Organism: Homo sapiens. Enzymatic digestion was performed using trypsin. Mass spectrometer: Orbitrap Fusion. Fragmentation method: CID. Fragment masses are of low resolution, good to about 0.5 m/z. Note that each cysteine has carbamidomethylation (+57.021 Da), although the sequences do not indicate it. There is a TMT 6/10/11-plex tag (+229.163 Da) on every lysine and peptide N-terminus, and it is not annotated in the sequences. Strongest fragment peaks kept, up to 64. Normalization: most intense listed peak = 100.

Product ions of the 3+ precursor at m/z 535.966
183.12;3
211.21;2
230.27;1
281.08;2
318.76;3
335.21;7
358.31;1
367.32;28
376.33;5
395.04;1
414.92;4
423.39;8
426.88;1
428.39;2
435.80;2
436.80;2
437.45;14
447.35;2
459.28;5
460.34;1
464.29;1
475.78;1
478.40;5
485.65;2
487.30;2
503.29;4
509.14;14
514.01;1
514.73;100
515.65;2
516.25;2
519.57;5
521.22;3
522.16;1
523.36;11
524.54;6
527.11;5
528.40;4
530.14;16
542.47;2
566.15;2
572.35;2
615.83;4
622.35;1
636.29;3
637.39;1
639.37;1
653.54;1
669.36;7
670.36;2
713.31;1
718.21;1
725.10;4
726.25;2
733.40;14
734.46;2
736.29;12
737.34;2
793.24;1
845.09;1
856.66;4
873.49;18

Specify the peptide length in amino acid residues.
Residue count: 10.

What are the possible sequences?
AYASNHPIM[Oxidation]K
Assignment confidence: very high, 99%

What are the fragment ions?
y3^2: 318.76
y4^2: 367.32
y1: 376.33
y5^2: 435.80
b6^2: 437.45
y2: 523.36
precursor-H2O^3: 530.14
b9^2: 615.83
y3: 636.29
y3 13C: 637.39
y4: 733.40
y4 13C: 734.46
b5: 736.29
b5 13C: 737.34
b6: 873.49